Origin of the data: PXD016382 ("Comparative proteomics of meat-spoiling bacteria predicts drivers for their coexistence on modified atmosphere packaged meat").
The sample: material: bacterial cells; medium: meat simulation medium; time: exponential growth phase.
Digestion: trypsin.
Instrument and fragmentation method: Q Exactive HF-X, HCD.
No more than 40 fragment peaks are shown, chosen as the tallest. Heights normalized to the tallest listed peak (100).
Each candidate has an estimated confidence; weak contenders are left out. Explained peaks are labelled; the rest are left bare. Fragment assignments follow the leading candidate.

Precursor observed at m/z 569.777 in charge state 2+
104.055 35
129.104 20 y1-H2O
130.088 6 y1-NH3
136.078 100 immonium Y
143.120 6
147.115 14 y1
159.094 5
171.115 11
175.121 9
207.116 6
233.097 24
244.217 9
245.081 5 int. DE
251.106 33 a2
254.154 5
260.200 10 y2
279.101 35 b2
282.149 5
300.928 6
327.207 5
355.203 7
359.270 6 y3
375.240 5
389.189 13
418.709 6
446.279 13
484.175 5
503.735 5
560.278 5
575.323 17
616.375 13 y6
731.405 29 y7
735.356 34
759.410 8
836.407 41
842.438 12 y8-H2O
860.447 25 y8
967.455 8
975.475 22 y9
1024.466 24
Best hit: YDEN[+0.9840]GAEVLK (confidence 99%)
PTMs: deamidation on N4; Chemical formula: C49H75N11O20; Calculated monoisotopic mass: 1137.5190 Da; Intensity explained: 51%; Bonds covered: 7 of 9; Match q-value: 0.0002; Neutral mass: 1137.539 Da